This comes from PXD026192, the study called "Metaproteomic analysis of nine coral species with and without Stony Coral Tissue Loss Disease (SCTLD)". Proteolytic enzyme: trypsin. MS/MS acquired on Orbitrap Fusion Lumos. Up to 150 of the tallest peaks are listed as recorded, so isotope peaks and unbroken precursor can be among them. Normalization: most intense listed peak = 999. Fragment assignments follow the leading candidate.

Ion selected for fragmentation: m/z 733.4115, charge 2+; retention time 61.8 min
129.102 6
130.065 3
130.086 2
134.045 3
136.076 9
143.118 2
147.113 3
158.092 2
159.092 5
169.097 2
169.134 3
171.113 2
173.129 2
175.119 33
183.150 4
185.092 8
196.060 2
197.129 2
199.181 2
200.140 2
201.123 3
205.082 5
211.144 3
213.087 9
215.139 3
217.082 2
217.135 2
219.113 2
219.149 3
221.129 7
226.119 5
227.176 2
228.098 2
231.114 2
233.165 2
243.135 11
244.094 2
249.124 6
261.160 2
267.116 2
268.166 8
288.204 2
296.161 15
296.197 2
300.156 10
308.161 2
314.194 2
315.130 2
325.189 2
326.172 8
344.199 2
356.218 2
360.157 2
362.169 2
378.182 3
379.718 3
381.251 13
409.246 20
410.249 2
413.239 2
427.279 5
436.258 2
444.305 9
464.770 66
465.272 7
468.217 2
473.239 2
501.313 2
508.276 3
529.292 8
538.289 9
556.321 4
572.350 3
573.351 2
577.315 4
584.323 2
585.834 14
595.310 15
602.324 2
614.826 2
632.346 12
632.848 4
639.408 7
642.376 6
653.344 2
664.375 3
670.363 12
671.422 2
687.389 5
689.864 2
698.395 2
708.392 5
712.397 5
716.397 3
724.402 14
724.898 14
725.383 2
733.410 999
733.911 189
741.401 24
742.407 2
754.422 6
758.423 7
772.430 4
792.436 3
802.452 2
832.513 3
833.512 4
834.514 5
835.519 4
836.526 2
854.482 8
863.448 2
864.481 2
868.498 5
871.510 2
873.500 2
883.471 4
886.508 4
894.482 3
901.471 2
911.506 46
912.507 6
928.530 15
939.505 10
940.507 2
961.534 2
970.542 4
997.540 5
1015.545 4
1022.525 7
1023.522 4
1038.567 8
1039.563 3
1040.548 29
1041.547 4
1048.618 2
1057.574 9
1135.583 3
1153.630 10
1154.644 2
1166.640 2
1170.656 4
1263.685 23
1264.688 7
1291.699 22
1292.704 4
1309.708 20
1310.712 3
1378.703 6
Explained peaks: y1 (175.12), y3 (444.31), y5 (687.39), y6 (758.42), y6²⁺ (379.72), y7 (871.51), y7²⁺ (436.26), y8 (928.53), y8²⁺ (464.77), y9 (1057.57), y9²⁺ (529.29), y10 (1170.66), y10²⁺ (585.83), y11²⁺ (642.38), b3 (296.16), b4 (409.25), b5 (538.29), b6 (595.31), b7 (708.39), b10 (1022.53), b12 (1291.70), y1-NH3 (158.09), y2-NH3 (314.19), y3-NH3 (427.28), y4-NH3 (556.32), y5-NH3 (670.36), y6-NH3 (741.40), y7-NH3 (854.48), y8-NH3 (911.51), y9-NH3 (1040.55), y10-NH3 (1153.63), y10-NH3²⁺ (577.32), a3 (268.17), a4 (381.25), p-H2O²⁺ (724.40), p-NH3²⁺ (724.90), p²⁺ (733.41), internal-GL-CO (143.12), internal-GL (171.11), internal-IL-CO (199.18), internal-LE-CO (215.14), internal-IL (227.18), internal-LE (243.14), internal-NE (244.09), internal-LEG (300.16), internal-ANE (315.13), internal-ILE (356.22), internal-ILEG (413.24), b4 iso1 (410.25), y8²⁺ iso1 (465.27), p²⁺ iso1 (733.91), y6-NH3 iso1 (742.41), y8-NH3 iso1 (912.51), b10 iso1 (1023.52), y9-NH3 iso1 (1041.55), y10-NH3 iso1 (1154.64), b12 iso1 (1292.70)
Best candidate: (-17.03)-QAILEGLANELRR (secure)
Elemental formula: C63H108N20O20; Calculated mass: 1464.8049 Da; Mass error: +2.4 ppm; Share of listed intensity explained: 83%; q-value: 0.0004; Precursor neutral mass: 1464.808 Da; Order not fixed by the main ion series: Q1-A2, N9-E10, L11-R12